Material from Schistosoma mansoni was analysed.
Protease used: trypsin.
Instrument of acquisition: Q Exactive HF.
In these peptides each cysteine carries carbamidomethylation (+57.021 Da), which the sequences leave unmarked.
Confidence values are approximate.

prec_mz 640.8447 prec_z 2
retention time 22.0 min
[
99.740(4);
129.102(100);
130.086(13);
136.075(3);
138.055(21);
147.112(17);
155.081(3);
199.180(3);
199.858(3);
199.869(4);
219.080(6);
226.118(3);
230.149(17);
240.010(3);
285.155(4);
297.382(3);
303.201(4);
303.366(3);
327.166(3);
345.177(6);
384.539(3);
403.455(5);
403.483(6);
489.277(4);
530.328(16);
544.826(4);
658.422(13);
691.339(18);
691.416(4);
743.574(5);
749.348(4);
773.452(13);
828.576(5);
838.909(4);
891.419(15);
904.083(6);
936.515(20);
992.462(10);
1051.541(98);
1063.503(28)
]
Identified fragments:
129.102  y1-H2O
1051.541  y9
936.515  y8
230.149  b2
147.112  y1
530.328  y5
658.422  y6
773.452  y7
130.086  y1-NH3
345.177  b3
303.201  y3
285.155  int NLG
136.075  Y immonium
327.166  b3-H2O
Sequences that fit:
- TKDYDKNLGVK (0.99)
Mods: none
Elemental formula: C56H93N15O19
Calculated monoisotopic mass: 1279.6772 Da
Mass error: -1.8 ppm
Explained intensity: 65%
Cleavages seen: 7 of 10
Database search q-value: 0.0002
Protein: Secretory peptide (G4VEZ6)
Position in protein: 25-35
Species: Schistosoma mansoni
Measured neutral mass: 1279.675 Da
Stretches of unproven order: T1-K2, N7-L8, G9-V10
Probably co-isolated: AM[Oxidation]ATAESDNSLR, charge 2, m/z 641.29; its peaks: b2 219.080, y4 489.277, y6 691.339, y8 891.419, y9 992.462, y10 1063.503